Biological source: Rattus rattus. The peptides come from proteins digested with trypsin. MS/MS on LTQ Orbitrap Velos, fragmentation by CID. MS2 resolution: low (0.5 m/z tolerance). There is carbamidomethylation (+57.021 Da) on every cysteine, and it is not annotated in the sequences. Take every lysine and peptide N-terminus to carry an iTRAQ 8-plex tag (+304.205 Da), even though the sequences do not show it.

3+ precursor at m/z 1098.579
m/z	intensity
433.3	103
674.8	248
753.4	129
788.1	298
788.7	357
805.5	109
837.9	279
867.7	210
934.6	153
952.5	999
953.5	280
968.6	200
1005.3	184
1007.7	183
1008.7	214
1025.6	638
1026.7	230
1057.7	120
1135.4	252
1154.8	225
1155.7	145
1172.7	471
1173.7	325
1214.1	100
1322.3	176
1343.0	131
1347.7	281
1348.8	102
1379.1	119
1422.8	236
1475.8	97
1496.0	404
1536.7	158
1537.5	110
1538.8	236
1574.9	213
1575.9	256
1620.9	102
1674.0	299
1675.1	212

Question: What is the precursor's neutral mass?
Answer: 3292.715 Da [(m/z − 1.00728) × 3].

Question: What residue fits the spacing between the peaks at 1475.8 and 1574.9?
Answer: With a residue mass of 99.1, valine (V) matches the gap of 99.1.

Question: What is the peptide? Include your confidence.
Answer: QAAETFPANIQVVYDGLFGTNTNSK (almost certain, 99%)

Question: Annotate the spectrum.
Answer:
- b1, 433.3
- y4, 753.4
- b12++, 788.1
- b5, 805.5
- b13++, 837.9
- y5, 867.7
- b6-H2O, 934.6
- b6, 952.5
- b6 iso1, 953.5
- y6, 968.6
- b16++, 1005.3
- y7-NH3, 1008.7
- y7, 1025.6
- y7 iso1, 1026.7
- b18++, 1135.4
- y8, 1172.7
- y8 iso1, 1173.7
- b20++, 1214.1
- b10, 1347.7
- b10 iso1, 1348.8
- b23++, 1379.1
- b11, 1475.8
- b12, 1574.9
- b12 iso1, 1575.9
- y12, 1620.9
- b13, 1674.0
- b13 iso1, 1675.1

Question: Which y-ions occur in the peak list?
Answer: y4, y5, y6, y7, y8 and y12.

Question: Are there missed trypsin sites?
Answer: Zero missed sites.

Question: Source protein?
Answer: Ecm29 proteasome adaptor and scaffold (Ecpas, A0A8I6A123, Rattus norvegicus), residues 385 to 409 (other genes whose proteins hold it: 1).

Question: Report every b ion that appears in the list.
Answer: b1, b5, b6, b10, b11, b12, b13, b16, b18, b20 and b23.